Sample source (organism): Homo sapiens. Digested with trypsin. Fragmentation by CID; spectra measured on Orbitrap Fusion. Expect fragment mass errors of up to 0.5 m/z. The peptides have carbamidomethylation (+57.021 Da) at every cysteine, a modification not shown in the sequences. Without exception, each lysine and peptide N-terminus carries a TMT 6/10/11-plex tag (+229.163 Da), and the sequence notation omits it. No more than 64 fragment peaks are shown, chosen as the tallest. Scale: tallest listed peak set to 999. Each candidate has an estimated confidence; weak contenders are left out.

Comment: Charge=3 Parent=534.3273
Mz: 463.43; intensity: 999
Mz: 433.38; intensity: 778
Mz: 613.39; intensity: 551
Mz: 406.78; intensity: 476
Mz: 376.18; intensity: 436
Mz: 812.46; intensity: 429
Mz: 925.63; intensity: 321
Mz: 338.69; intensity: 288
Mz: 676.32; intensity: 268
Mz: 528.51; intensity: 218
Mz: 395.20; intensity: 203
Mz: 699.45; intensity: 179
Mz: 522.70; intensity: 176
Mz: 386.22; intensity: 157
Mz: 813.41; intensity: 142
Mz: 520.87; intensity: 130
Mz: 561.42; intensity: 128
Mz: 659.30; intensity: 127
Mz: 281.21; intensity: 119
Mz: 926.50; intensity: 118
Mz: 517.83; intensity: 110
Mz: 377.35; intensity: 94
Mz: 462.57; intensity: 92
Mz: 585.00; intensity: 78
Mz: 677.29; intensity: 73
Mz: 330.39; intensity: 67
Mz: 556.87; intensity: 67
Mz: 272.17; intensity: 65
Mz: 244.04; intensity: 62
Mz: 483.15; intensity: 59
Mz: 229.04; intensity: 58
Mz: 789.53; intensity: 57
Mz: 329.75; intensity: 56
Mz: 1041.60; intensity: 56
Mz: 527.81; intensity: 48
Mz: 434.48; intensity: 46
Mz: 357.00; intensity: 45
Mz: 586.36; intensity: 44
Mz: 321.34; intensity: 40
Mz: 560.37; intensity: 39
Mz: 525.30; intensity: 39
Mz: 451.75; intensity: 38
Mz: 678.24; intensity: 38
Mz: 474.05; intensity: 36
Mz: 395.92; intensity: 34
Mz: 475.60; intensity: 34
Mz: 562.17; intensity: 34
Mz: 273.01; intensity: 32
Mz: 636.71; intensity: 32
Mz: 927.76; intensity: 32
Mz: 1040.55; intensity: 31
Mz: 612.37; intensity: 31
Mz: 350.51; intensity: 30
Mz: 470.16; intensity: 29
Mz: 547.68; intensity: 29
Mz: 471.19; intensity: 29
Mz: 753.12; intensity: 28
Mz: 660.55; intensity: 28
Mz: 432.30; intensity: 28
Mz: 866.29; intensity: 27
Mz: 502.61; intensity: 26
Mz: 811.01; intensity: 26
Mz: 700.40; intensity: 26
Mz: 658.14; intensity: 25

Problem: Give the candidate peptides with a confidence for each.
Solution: QLDILIDQGK (0.99)

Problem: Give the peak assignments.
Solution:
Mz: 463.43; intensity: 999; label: b6++
Mz: 433.38; intensity: 778; label: y2
Mz: 613.39; intensity: 551; label: b9++
Mz: 406.78; intensity: 476; label: b5++
Mz: 376.18; intensity: 436; label: y1
Mz: 812.46; intensity: 429; label: b5
Mz: 925.63; intensity: 321; label: b6
Mz: 338.69; intensity: 288; label: y4++
Mz: 676.32; intensity: 268; label: y4
Mz: 528.51; intensity: 218; label: prec-H2O+++
Mz: 395.20; intensity: 203; label: y5++
Mz: 699.45; intensity: 179; label: b4
Mz: 522.70; intensity: 176; label: unassigned
Mz: 386.22; intensity: 157; label: y5-H2O++
Mz: 813.41; intensity: 142; label: b5 isotope
Mz: 520.87; intensity: 130; label: b7++
Mz: 561.42; intensity: 128; label: y3
Mz: 659.30; intensity: 127; label: y4-NH3
Mz: 281.21; intensity: 119; label: y3++
Mz: 926.50; intensity: 118; label: b6 isotope
Mz: 517.83; intensity: 110; label: unassigned
Mz: 377.35; intensity: 94; label: y1 isotope
Mz: 462.57; intensity: 92; label: unassigned
Mz: 585.00; intensity: 78; label: b8++
Mz: 677.29; intensity: 73; label: y4 isotope
Mz: 330.39; intensity: 67; label: unassigned
Mz: 556.87; intensity: 67; label: unassigned
Mz: 272.17; intensity: 65; label: unassigned
Mz: 244.04; intensity: 62; label: unassigned
Mz: 483.15; intensity: 59; label: unassigned
Mz: 229.04; intensity: 58; label: unassigned
Mz: 789.53; intensity: 57; label: y5
Mz: 329.75; intensity: 56; label: unassigned
Mz: 1041.60; intensity: 56; label: unassigned
Mz: 527.81; intensity: 48; label: unassigned
Mz: 434.48; intensity: 46; label: y2 isotope
Mz: 357.00; intensity: 45; label: unassigned
Mz: 586.36; intensity: 44; label: b3
Mz: 321.34; intensity: 40; label: unassigned
Mz: 560.37; intensity: 39; label: unassigned
Mz: 525.30; intensity: 39; label: unassigned
Mz: 451.75; intensity: 38; label: unassigned
Mz: 678.24; intensity: 38; label: unassigned
Mz: 474.05; intensity: 36; label: unassigned
Mz: 395.92; intensity: 34; label: unassigned
Mz: 475.60; intensity: 34; label: unassigned
Mz: 562.17; intensity: 34; label: unassigned
Mz: 273.01; intensity: 32; label: unassigned
Mz: 636.71; intensity: 32; label: unassigned
Mz: 927.76; intensity: 32; label: unassigned
Mz: 1040.55; intensity: 31; label: b7
Mz: 612.37; intensity: 31; label: unassigned
Mz: 350.51; intensity: 30; label: unassigned
Mz: 470.16; intensity: 29; label: unassigned
Mz: 547.68; intensity: 29; label: unassigned
Mz: 471.19; intensity: 29; label: unassigned
Mz: 753.12; intensity: 28; label: unassigned
Mz: 660.55; intensity: 28; label: unassigned
Mz: 432.30; intensity: 28; label: unassigned
Mz: 866.29; intensity: 27; label: unassigned
Mz: 502.61; intensity: 26; label: unassigned
Mz: 811.01; intensity: 26; label: unassigned
Mz: 700.40; intensity: 26; label: b4 isotope
Mz: 658.14; intensity: 25; label: unassigned

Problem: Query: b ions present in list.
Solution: b3, b4, b5, b6, b7, b8 and b9.

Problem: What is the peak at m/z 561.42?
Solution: The ion observed at m/z 561.42 is y3. It represents the last 3 residues (QGK), charge 1+.